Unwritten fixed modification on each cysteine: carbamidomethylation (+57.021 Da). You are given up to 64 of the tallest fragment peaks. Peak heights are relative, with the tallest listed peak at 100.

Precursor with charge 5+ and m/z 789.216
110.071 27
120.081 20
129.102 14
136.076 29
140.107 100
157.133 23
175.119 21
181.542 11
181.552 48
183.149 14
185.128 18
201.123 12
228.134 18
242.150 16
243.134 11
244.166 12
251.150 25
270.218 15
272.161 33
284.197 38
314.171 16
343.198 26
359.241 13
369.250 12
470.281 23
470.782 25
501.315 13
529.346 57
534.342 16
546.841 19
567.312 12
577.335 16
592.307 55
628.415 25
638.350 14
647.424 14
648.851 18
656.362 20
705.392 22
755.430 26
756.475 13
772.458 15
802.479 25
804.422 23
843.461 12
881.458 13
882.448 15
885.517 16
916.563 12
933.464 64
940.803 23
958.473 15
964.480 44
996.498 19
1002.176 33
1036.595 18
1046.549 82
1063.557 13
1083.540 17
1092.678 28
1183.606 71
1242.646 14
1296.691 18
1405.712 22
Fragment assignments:
y1: 175.119
y3: 359.241
y5: 529.346
y6: 628.415
y7: 756.475
y8: 885.517
y11: 1242.646
y12: 1405.712
b2: 272.161
b3: 343.198
b6: 656.362
b7: 755.430
b8^2+: 470.281
b5-H2O: 567.312
b6-H2O: 638.350
a2: 244.166
internal GLA: 242.150
internal ALE: 314.171
internal K[+56.0262]AL: 369.250
imm H: 110.071
imm F: 120.081
imm Y: 136.076
b8^2+ 13C: 470.782
Suggested sequence: SK[+56.0262]ALEAVK[+56.0262]LAIEAGFHHIDSAHVYNNEEQVGLAIR (confidence 40%); else something else (confidence 60%)
Neutral mass: 3941.044 Da

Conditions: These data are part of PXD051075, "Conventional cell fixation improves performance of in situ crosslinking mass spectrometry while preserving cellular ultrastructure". Organisms in this study: Escherichia coli and Homo sapiens. Sample conditions: strain: A549; material: cells; treatment: no fixation; dose: 1 mM labeling reagent; time: 30 min labeling; medium: Ham's F-12K with 10% FBS. Protein cleavage by trypsin. Spectra were acquired by HCD fragmentation; the instrument was Orbitrap Eclipse.